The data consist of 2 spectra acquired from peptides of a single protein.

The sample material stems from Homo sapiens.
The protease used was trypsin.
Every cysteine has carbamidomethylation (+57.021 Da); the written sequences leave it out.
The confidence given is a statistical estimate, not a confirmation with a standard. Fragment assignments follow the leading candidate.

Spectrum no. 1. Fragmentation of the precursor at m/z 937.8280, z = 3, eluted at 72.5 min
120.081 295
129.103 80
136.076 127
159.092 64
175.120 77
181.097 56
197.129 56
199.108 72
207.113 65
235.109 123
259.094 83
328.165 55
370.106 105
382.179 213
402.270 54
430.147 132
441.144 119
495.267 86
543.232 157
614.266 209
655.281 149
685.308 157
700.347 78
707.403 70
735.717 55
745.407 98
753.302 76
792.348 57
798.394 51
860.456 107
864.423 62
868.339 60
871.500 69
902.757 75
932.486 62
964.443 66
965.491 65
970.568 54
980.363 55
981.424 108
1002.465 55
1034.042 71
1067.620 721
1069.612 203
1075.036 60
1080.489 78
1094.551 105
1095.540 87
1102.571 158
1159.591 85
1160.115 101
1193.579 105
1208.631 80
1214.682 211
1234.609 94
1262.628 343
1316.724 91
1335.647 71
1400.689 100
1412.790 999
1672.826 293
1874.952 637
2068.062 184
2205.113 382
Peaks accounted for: 175.120 y1, 871.500 y8, 970.568 y9, 1067.620 y10, 1214.682 y11, 1412.790 y13, 1034.042 y19 2+, 1102.571 y20 2+, 235.109 b2, 382.179 b3, 495.267 b4, 745.407 b6, 965.491 b8, 1262.628 b11, 700.347 b12 2+, 864.423 b15-NH3 2+, 207.113 a2, 181.097 int(PT-H2O), 197.129 int(PV), 199.108 int(PT), 120.081 F immonium, 136.076 Y immonium
Interpretation: YAFLLHGYQ[+0.9840]PAHPTFPVEVLINAGR (98%)

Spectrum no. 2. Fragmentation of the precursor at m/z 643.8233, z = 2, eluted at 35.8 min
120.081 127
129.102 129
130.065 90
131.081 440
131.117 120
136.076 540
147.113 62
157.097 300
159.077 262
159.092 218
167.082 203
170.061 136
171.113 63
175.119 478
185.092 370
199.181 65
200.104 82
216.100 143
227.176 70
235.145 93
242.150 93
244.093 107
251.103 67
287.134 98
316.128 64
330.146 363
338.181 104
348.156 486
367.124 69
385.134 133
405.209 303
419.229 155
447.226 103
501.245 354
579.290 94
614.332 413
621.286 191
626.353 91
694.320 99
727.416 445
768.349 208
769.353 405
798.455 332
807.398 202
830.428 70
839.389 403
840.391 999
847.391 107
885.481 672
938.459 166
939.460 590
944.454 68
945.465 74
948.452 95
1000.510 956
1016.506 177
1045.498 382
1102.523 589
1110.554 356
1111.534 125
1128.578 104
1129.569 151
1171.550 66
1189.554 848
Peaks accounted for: 175.119 y1, 338.181 y2, 501.245 y3, 614.332 y4, 727.416 y5, 798.455 y6, 885.481 y7, 1000.510 y8, 1128.578 y9, 159.077 b2, 287.134 b3, 1110.554 y9-H2O, 1111.534 y9-NH3, 385.134 b4-NH3, 131.081 a2, 136.076 Y immonium
Interpretation: SAQDSALLYYR (99%)

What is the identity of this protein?
Laminin subunit alpha-5 (LAMA5, O15230).